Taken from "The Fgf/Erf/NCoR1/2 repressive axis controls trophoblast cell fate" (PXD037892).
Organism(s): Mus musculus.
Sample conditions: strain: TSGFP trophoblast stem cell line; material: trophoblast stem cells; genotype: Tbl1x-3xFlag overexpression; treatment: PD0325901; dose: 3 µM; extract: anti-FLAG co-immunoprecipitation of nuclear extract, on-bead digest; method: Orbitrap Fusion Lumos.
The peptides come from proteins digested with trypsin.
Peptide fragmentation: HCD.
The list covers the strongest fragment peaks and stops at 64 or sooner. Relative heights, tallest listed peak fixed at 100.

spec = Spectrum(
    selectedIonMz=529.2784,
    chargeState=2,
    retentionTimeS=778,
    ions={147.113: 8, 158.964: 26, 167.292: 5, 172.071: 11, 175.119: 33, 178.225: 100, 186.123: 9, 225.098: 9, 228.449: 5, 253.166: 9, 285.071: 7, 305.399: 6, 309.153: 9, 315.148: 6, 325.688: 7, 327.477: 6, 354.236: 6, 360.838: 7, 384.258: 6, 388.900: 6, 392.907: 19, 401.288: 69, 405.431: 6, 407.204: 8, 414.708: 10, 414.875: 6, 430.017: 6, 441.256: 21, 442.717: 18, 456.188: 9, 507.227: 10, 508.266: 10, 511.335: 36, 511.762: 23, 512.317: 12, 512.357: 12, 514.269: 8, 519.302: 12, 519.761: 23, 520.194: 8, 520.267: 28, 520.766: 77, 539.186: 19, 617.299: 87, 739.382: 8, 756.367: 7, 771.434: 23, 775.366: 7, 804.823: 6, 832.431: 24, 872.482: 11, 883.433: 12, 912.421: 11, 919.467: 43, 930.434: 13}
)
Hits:
* GNLRPSNSGR (0.90)
Modified residues: none | Monoisotopic mass: 1056.5425 Da | Precursor error: -0.2 ppm | Explained intensity: 27% | Cleavages seen: 4 of 9 | Protein match: E3 ubiquitin-protein ligase listerin (Ltn1, Q6A009) | Position in protein: 11-20 | Order taken from the database: G1-N2, L3-R4, P5-N7, S8-G9
Marked peaks:
* 617.299 = y6
* 520.766 = prec-NH3^2
* 175.119 = y1
* 441.256 = b4
* 883.433 = b9
* 172.071 = b2
* 309.153 = y6^2
* 739.382 = b7
* 756.367 = y7-NH3